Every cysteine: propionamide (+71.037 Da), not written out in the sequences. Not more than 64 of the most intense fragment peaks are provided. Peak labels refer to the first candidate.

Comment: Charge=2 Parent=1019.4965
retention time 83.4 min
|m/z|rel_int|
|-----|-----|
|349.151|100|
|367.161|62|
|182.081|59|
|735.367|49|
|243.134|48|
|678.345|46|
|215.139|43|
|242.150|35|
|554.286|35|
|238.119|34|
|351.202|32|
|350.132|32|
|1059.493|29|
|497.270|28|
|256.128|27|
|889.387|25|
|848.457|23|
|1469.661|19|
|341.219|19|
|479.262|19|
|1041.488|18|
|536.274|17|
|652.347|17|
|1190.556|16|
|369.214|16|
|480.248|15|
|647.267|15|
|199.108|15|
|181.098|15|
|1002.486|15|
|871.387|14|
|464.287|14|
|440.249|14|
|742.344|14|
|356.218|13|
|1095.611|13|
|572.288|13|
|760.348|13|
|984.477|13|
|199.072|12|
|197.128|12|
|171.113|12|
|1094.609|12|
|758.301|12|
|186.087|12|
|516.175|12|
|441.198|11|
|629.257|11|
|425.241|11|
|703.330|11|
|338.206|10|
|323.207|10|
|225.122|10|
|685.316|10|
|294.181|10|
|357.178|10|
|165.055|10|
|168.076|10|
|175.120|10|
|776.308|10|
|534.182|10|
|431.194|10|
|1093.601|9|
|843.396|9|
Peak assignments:
171.11: int. LG
181.10: int. PT-H2O
182.08: y1
186.09: int. QG
199.11: int. PT
215.14: a2
225.12: b2-H2O
238.12: int. GPT-H2O
242.15: int. IQ
243.13: b2
256.13: int. GPT
338.21: b3-H2O
349.15: y3-H2O
350.13: y3-NH3
356.22: b3
357.18: int. GELG
367.16: y3
369.21: int. LGPT
425.24: b4-H2O
431.19: int. MGEL
440.25: int. PTIQ
480.25: y4
497.27: int. PTIQG
554.29: b5-H2O
572.29: b5
678.35: y6
685.32: b6-H2O
703.33: b6
735.37: y7
742.34: b7-H2O
760.35: b7
848.46: y8
871.39: b8-H2O
889.39: b8
984.48: b9-H2O
1002.49: b9
1041.49: b10-H2O
1059.49: b10
1190.56: b11
Match: EIISEMGELGMLGPTIQGY - 99%
Modifications: none; Theoretical neutral mass: 2036.9799 Da; Error: -0.7 ppm; Intensity explained: 74%; Cleavages seen: 14 of 18; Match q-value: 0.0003; Protein match: Glutaryl-CoA dehydrogenase, mitochondrial (GCDH, Q2KHZ9); Organism: Bos taurus; Residues whose order the peaks leave open: E1-I2, S4-E5, P14-T15, Q17-G18

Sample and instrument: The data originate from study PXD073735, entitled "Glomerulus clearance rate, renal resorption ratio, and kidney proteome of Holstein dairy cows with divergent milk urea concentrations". The sample derives from Bos taurus. Sample conditions: strain: German Holstein; material: kidney cortex and medulla; medium: total mixed ration, 15% crude protein. Proteins were subjected to digestion with trypsin. Acquisition was done on Q Exactive HF.